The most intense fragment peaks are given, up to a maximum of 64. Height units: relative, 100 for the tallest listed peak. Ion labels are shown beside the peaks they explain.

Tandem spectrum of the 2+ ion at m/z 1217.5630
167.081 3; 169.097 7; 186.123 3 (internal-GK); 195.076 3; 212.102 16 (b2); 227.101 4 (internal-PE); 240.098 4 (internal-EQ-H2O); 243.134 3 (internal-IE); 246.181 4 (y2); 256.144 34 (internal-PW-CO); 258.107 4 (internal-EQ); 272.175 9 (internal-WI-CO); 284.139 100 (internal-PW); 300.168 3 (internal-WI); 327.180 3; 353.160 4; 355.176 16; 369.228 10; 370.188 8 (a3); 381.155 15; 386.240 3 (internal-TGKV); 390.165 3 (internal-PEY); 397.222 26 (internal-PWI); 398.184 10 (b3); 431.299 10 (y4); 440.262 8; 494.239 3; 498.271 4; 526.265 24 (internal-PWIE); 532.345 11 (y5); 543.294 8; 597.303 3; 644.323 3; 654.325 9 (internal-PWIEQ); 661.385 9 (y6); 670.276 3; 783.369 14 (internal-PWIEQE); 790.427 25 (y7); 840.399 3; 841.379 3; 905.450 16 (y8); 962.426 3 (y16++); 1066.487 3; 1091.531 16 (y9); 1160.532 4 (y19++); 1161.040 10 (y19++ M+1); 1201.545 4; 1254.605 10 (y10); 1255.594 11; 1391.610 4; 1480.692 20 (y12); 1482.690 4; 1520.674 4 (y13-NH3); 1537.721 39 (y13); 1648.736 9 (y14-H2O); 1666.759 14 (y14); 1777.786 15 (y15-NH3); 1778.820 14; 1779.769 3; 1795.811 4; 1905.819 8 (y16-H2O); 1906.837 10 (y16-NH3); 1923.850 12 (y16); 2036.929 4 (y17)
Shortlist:
#1 [+43.0058]-APWIEQEGPEYWDEETGKVK, 99%
Cleavages seen: 15 of 19
Measured neutral mass: 2433.111 Da
Order not shown by the fragments: E5-Q6, P9-E10, G17-K18, V19-K20

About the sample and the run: The sample derives from Homo sapiens. Sample conditions: material: lung tissue; clinical group: lung squamous cell carcinoma tumor; method: label-free LC-MS/MS, Q Exactive, basic reversed-phase fractionation; fraction: bRPLC fraction 07. The data were collected using HCD fragmentation.